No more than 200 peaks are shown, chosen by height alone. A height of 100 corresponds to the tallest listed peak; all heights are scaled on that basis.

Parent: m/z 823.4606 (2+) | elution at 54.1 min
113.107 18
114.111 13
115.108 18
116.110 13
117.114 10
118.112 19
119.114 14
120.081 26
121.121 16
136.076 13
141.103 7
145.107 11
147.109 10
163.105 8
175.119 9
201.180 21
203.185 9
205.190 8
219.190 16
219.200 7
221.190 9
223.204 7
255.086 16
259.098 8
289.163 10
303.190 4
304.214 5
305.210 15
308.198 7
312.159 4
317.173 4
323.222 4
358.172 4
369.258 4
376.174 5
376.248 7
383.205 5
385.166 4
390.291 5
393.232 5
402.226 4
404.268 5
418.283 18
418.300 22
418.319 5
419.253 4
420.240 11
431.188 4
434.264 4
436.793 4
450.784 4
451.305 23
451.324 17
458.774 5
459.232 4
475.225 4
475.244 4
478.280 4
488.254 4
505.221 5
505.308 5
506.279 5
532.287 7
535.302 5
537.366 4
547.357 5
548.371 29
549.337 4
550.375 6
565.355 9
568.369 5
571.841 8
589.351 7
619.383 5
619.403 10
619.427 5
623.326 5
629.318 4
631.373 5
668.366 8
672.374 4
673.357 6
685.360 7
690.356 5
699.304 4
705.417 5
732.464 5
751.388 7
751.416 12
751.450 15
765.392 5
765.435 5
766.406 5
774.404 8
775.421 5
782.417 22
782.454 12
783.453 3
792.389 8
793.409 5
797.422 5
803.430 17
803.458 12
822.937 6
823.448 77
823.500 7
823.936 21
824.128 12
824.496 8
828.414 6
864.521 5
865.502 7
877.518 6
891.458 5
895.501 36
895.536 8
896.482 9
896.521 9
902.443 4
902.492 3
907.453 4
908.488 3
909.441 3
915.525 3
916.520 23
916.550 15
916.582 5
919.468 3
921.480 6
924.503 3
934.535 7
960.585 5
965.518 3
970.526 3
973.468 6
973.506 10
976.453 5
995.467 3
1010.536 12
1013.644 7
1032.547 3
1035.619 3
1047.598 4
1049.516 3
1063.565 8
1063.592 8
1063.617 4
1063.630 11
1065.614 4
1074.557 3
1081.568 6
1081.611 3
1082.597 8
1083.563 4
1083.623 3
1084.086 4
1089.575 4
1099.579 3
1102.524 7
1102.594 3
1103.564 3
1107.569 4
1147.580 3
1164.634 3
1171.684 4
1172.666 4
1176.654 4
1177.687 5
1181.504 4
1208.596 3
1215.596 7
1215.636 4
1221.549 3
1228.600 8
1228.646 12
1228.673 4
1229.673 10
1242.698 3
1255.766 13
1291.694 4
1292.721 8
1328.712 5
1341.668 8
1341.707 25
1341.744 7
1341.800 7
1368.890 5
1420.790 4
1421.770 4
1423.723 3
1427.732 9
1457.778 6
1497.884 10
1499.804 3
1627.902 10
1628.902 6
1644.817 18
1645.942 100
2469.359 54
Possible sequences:
1. (+304.21)-LFADLPPLWNR (confident, 99%)
Modifications: an iTRAQ 8-plex tag on the N-terminus
Chemical formula: C72[13C]7H120N19[15N]O18
Theoretical neutral mass: 1644.9295 Da
Share of listed intensity explained: 19%
Cleavages seen: 8 of 10
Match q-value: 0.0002
Precursor neutral mass: 1644.907 Da
Peak labels: y1 at 175.12, y2 at 289.16, y3 at 475.24, y6 at 782.42, y7 at 895.50, y8 at 1010.54, y9 at 1081.57, y10 at 1228.65, b1 at 418.30, b2 at 565.36, b4 at 751.42, b5 at 864.52, b8 at 1171.68, y6-NH3 at 765.39, y6-NH3++ at 383.21, y9-H2O at 1063.57, y9-H2O++ at 532.29, b2-H2O at 547.36, a2 at 537.37, cleaved tag at 305.21, reporter ion at 113.11, reporter ion at 114.11, reporter ion at 115.11, reporter ion at 116.11, reporter ion at 117.11, reporter ion at 118.11, reporter ion at 119.11, reporter ion at 121.12

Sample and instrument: The sample was sourced from Arachis hypogaea. Conditions of this sample: run type: fraction series; material: shell; extract: high-pH reversed-phase peptide fraction; itraq channels: mixed treatment conditions. Proteins were subjected to digestion with trypsin. Note that the instrument was TripleTOF 5600.